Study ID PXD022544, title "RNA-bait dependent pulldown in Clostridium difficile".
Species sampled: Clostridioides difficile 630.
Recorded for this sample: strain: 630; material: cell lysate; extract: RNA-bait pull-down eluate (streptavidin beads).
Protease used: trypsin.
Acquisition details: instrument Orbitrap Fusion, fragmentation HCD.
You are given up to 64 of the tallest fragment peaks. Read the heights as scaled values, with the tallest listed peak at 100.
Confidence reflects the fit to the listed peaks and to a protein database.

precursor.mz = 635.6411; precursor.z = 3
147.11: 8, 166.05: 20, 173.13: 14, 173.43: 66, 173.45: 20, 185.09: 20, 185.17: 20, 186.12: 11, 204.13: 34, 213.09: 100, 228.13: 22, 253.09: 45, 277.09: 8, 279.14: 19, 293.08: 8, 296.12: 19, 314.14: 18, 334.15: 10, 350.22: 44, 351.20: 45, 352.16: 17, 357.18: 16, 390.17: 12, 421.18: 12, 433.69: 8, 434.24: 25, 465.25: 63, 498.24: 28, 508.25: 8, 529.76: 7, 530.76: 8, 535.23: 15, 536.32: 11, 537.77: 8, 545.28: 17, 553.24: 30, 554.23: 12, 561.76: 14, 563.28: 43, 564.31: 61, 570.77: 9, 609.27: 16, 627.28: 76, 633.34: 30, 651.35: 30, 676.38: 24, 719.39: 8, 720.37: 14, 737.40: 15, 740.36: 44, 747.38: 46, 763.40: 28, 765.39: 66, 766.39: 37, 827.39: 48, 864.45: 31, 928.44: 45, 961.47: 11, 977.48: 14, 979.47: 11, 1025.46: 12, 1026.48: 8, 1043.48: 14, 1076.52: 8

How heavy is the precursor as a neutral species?
Take the m/z, subtract 1.00728, multiply what remains by 3, and you get 1903.901 Da.

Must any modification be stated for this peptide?
Yes, specifically oxidation on M14.

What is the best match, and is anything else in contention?
VIHDVSNPDTSIEM(ox)FGK, 99%

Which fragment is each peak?
213.09 → internal PD
627.28 → y5
765.39 → b7
465.25 → b4
564.31 → b5
827.39 → y7
747.38 → b7-H2O
351.20 → y3
928.44 → y8
253.09 → internal HD
350.22 → b3
740.36 → y6
563.28 → y5-CH4SO
204.13 → y2
864.45 → y8-CH4SO
651.35 → b6
633.34 → b6-H2O
763.40 → y7-CH4SO
498.24 → y4
434.24 → y4-CH4SO
185.17 → a2
185.09 → internal PD-CO
296.12 → internal PDT-H2O
314.14 → internal PDT
352.16 → internal HDV
609.27 → y5-H2O
737.40 → a7
561.76 → y10-H2O^2+
1043.48 → y9
977.48 → b9
1025.46 → y9-H2O
390.17 → internal IEM(ox)
536.32 → a5
186.12 → y2-H2O
979.47 → y9-CH4SO
570.77 → y10^2+
1076.52 → y10-CH4SO
530.76 → b10-H2O^2+
277.09 → internal EM(ox)
147.11 → y1